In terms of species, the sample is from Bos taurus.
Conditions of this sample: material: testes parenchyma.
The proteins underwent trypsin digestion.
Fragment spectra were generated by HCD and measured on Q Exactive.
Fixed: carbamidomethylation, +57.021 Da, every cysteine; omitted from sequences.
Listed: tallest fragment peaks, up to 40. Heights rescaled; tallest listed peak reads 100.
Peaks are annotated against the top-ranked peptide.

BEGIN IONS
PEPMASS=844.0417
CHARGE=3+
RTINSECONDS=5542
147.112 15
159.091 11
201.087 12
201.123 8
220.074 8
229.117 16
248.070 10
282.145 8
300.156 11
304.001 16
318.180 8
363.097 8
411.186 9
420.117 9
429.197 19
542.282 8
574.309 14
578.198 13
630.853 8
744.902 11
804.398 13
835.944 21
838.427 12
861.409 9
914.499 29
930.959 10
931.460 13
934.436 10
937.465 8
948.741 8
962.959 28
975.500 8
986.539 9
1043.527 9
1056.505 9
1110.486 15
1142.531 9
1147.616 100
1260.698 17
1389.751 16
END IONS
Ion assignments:
ion	m/z
y1 +K	147.112
y8	975.500
y16^2	934.436
y17^2 +G	962.959
b2 +CS	248.070
b3 +D	363.097
b4 +G	420.117
y17-64^2	930.959
a2	220.074
Imm-W	159.091
y17-64^2 isotope	931.460
Assignment: CSDGWGFDATTLDEHGNM[+15.9949]LFLK
Certainty: 90%
Could also be: nothing close
Theoretical neutral mass: 2529.0941 Da
Mass error: +3.6 ppm
Intensity explained: 23%
Bond coverage: 7 of 21
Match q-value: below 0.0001
Probably co-isolated: EAVELPLTHFELYK, charge 2, m/z 844.95; its peaks: b2 201.087, b3 300.156, b4 429.197, b5 542.282, y9 1147.616, y10 1260.698